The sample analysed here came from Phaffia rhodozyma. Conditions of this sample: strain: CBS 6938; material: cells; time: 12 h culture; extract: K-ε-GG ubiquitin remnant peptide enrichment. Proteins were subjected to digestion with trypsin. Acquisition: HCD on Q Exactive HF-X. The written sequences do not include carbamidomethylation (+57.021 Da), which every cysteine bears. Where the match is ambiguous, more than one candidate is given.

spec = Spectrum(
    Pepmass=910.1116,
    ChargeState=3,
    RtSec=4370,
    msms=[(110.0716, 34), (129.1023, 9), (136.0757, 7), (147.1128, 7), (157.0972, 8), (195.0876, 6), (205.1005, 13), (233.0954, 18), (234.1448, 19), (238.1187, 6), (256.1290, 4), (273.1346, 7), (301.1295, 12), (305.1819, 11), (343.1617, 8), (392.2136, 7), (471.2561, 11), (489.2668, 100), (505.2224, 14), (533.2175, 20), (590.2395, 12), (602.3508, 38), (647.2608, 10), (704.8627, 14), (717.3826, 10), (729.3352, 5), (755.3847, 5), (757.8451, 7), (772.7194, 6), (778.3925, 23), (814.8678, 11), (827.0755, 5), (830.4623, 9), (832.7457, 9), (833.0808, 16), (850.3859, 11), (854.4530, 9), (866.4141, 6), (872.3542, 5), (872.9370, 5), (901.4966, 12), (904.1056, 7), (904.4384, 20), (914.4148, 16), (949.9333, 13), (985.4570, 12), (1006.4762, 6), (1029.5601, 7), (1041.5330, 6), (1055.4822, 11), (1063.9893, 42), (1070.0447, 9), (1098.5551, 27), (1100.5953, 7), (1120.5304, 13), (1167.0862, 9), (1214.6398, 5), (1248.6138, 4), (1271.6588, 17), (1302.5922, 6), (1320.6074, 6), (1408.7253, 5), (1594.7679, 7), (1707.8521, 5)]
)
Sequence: TMYHGGPQISFTHGNAQALDIPSASK
Match confidence: 0.99
Mods: none
Monoisotopic mass: 2727.3075 Da
Precursor mass error: +2.0 ppm
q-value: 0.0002
Source protein: 2-methoxy-6-polyprenyl-1,4-benzoquinol methylase, mitochondrial (COQ5, A0A0F7SMK3)
Protein positions: 177-202
Taxon: Phaffia rhodozyma
Peak assignments: 489.2668 y5, 1063.9893 b20++, 602.3508 y6, 110.0716 Imm-H, 1098.5551 y22++, 778.3925 y23+++, 904.4384 p-NH3+++, 533.2175 b4, 234.1448 y2, 233.0954 b2, 1271.6588 y13, 833.0808 y24+++ iso1, 914.4148 b17++, 505.2224 a4, 704.8627 y14++, 1120.5304 b21++, 205.1005 a2, 949.9333 b18++, 590.2395 b5, 901.4966 y9, 301.1295 int(YH), 985.4570 b9, 850.3859 b16++, 305.1819 y3, 814.8678 b15++, 471.2561 y5-H2O, 717.3826 y7, 647.2608 b6, 1070.0447 y21++, 830.4623 y8, 129.1023 y1-H2O, 1167.0862 y23++, 832.7457 y24+++, 343.1617 int(PSAS), 757.8451 b14++, 147.1128 y1, 1029.5601 y10, 136.0757 Imm-Y, 1100.5953 y11, 904.1056 p-H2O+++, 392.2136 y4, 273.1346 int(YH-CO), 1041.5330 y20++, 1320.6074 b12, 238.1187 int(PSA-H2O), 1302.5922 b12-H2O, 1006.4762 b19++, 195.0876 int(HG), 755.3847 y15++, 1214.6398 y12, 1408.7253 y14, 729.3352 b13++, 256.1290 int(PSA), 1248.6138 y24++